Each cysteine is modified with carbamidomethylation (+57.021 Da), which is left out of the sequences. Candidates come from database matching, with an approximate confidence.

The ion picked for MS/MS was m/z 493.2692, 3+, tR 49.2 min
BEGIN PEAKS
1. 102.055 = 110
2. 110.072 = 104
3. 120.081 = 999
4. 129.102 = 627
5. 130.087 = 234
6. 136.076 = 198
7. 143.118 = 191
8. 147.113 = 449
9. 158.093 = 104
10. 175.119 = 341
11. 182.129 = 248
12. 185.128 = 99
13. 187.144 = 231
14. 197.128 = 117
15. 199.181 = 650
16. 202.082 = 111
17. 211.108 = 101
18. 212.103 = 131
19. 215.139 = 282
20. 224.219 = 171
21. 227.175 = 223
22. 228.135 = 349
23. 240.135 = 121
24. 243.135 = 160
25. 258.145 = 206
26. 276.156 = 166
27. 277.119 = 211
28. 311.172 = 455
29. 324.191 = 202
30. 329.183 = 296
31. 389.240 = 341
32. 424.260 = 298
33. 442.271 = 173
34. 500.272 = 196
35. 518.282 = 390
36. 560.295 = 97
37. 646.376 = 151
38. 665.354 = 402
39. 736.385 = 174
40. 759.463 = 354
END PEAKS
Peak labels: 147.113: y_1 +K, 276.156: y_2 +E, 389.240: y_3 +L, 518.282: y_4 +E, 665.354: y_5 +F, 736.385: y_6 +A, 228.135: b_2 +VQ, 329.183: b_3 +T, 442.271: b_4 +I, 129.102: y_1-H2O, 130.087: y_1-NH3, 258.145: y_2-H2O, 500.272: y_4-H2O, 211.108: b_2-NH3, 311.172: b_3-H2O, 424.260: b_4-H2O, 187.144: TI-CO internal, 197.128: TI-H2O internal, 202.082: SN internal, 215.139: TI internal, 243.135: EL internal, 277.119: FE internal, 102.055: immonium E, 120.081: immonium F
ID: VQTIVSNAFELEK, confident
Mods: none | Chemical formula: C66H108N16O22 | Error: +2.3 ppm | Explained intensity: 68% | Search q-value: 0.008 | From protein: Alanine dehydrogenase (ald, A0ABY6IHQ3) | Location: 214-226 | Precursor neutral mass: 1476.786 Da

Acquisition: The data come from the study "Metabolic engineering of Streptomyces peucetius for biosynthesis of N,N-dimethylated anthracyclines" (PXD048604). Sample source (organism): Streptomyces peucetius subsp. caesius. Proteolysis: trypsin. These are HCD spectra acquired on Q Exactive HF.